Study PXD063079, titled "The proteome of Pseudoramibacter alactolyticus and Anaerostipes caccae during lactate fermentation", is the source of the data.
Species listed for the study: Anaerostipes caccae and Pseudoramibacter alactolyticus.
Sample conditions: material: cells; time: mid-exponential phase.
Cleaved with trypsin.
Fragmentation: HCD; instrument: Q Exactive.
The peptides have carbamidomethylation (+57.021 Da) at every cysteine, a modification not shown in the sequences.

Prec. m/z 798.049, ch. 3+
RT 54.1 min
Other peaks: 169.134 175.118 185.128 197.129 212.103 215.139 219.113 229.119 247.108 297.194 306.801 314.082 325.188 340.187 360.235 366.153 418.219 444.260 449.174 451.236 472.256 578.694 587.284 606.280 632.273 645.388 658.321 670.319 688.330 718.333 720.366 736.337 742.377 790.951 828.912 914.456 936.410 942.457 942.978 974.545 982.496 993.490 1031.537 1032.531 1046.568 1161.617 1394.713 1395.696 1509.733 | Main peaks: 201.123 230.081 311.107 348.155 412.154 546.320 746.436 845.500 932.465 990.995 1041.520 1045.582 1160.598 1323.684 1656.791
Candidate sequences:
  YM(ox)TPGGIFDAYDAEVTVWGRK: high, 99%
Modified residues: oxidation on M2; Elemental formula: C109H158N26O33S; Calculated monoisotopic mass: 2391.1205 Da; Matched intensity: 62%; Backbone bonds with an ion: 15 of 20; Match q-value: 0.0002; Protein's organism: Anaerostipes caccae; Precursor neutral mass: 2391.125 Da
Marked peaks: {"y3": 360.235, "y4": 546.320, "y5": 645.388, "y6": 746.436, "y7": 845.500, "y8": 974.545, "y9": 1045.582, "y10": 1160.598, "y11": 1323.684, "y12": 1394.713, "y13": 1509.733, "y14": 1656.791, "y14^2+": 828.912, "y17^2+": 942.457, "y18^2+": 990.995, "y19^2+": 1041.520, "b2": 311.107, "b3": 412.154, "b7": 736.337, "y18-NH3^2+": 982.496, "y19-H2O^2+": 1032.531, "b2-CH4SO": 247.108, "b3-CH4SO": 348.155, "b7-H2O": 718.333, "VT internal": 201.123, "PGG internal": 212.103, "EV internal": 229.119, "PGGI internal": 325.188, "PGGIF internal": 472.256, "PGGIFD internal": 587.284}